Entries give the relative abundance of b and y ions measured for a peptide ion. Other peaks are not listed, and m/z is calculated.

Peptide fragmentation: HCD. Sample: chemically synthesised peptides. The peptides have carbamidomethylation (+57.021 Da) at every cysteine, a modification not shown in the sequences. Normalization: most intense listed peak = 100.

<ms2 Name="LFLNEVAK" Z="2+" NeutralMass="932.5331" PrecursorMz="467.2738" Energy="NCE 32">
<mz>147.113 218.150 261.160 317.218 410.732 446.261 560.304 673.388 787.435 820.456</mz>
<relInt>6 15 26 14 2 9 32 100 1 42</relInt>
<ion>"y1" "y2" "b2" "y3" "y7 2+" "y4" "y5" "y6" "b7" "y7"</ion>
</ms2>

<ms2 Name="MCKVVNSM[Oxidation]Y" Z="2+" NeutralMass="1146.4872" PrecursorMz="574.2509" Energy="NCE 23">
<mz>182.081 292.078 329.117 410.196 416.149 420.173 428.715 483.714 508.731 519.242 530.192 618.310 629.260 728.328 732.353 819.385 856.423 966.421 1016.454</mz>
<relInt>49 69 43 14 55 28 8 90 11 47 73 100 27 29 46 24 77 43 63</relInt>
<ion>"y1" "b2" "y2" "b7 2+" "y3" "b3" "y7 2+" "b8 2+" "y8 2+" "b4" "y4" "b5" "y5" "y6" "b6" "b7" "y7" "b8" "y8"</ion>
</ms2>

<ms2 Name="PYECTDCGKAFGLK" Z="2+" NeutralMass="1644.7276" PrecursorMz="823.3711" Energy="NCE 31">
<mz>147.113 260.197 261.123 317.218 390.166 440.739 464.287 535.324 548.776 550.197 591.731 628.792 651.244 663.419 665.266 693.313 720.440 750.318 766.271 774.845 880.471 926.302 983.323 995.498 1096.546 1111.418 1182.455 1256.576 1329.524 1385.619 1499.629 1548.682</mz>
<relInt>31 17 100 47 79 2 40 43 5 23 2 34 9 8 2 67 28 10 29 68 61 4 3 48 61 15 13 80 12 81 8 22</relInt>
<ion>"y1" "y2" "b2" "y3" "b3" "y8 2+" "y4" "y5" "y10 2+" "b4" "b10 2+" "y11 2+" "b5" "y6" "b11 2+" "y12 2+" "y7" "b13 2+" "b6" "y13 2+" "y8" "b7" "b8" "y9" "y10" "b9" "b10" "y11" "b11" "y12" "b13" "y13"</ion>
</ms2>

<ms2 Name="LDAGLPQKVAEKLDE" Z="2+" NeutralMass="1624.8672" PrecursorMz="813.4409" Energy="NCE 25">
<mz>148.060 229.118 263.087 300.155 357.177 376.171 470.261 504.266 561.811 567.314 578.814 625.859 633.309 635.356 663.867 682.401 695.372 699.385 704.346 739.914 756.899 803.415 823.467 922.536 931.509 993.573 1059.568 1122.615 1156.621 1250.710 1269.705 1326.726</mz>
<relInt>4 16 6 6 62 9 42 17 1 2 46 25 10 7 11 61 3 100 16 82 8 9 3 12 6 9 2 17 85 8 1 2</relInt>
<ion>"y1" "b2" "y2" "b3" "b4" "y3" "b5" "y4" "b11 2+" "b6" "y10 2+" "b12 2+" "y5" "y11 2+" "y12 2+" "b13 2+" "b7" "y13 2+" "y6" "b14 2+" "y14 2+" "y7" "b8" "b9" "y8" "b10" "y9" "b11" "y10" "b12" "y11" "y12"</ion>
</ms2>

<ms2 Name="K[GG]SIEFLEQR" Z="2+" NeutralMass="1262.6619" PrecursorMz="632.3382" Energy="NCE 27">
<mz>175.119 273.156 303.178 330.177 432.220 443.261 545.304 572.304 692.373 719.372 821.415 832.456 934.499 961.499 1021.531 1089.557</mz>
<relInt>9 2 33 26 30 31 35 21 65 15 89 16 100 10 63 6</relInt>
<ion>"y1" "y4 2+" "y2" "b2" "y3" "b3" "y4" "b4" "y5" "b5" "y6" "b6" "y7" "b7" "y8" "b8"</ion>
</ms2>

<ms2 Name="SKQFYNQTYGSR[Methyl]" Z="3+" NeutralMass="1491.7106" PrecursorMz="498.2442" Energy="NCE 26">
<mz>189.135 216.134 248.629 276.167 299.153 333.188 344.193 384.687 420.204 448.717 491.261 496.251 499.241 501.736 597.299 654.325 725.358 768.367 839.401 896.426 997.474</mz>
<relInt>5 18 8 4 1 60 7 8 3 9 14 100 8 1 54 11 10 8 4 7 4</relInt>
<ion>"y1" "b2" "y4 2+" "y2" "y5 2+" "y3" "b3" "b6 2+" "y7 2+" "b7 2+" "b4" "y4" "b8 2+" "y8 2+" "y5" "b5" "y6" "b6" "y7" "b7" "b8"</ion>
</ms2>